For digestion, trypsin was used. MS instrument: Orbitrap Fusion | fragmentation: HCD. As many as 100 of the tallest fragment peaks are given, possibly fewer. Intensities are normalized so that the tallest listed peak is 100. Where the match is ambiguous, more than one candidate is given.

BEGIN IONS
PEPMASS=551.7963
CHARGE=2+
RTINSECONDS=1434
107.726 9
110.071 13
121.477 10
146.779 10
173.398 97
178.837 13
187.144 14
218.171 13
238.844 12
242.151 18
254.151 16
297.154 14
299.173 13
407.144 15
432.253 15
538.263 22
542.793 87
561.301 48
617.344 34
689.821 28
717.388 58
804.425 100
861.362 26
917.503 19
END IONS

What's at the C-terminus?
Arginine, written R.

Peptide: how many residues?
Length: 11 residues.

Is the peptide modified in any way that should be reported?
None.

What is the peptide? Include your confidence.
QGISGVEVSAR
Conf.: near certain
Not ruled out: none

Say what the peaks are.
b3: 299.173
y4: 432.253
p-H2O²⁺: 542.793
y5: 561.301
y7: 717.388
y8: 804.425
y9: 917.503

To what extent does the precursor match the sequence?
The computed m/z is 551.7962; the error is therefore +0.2 ppm.

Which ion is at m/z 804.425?
m/z 804.425 = y8; the last 8 residues (SGVEVSAR), charge 1+.

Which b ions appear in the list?
b3.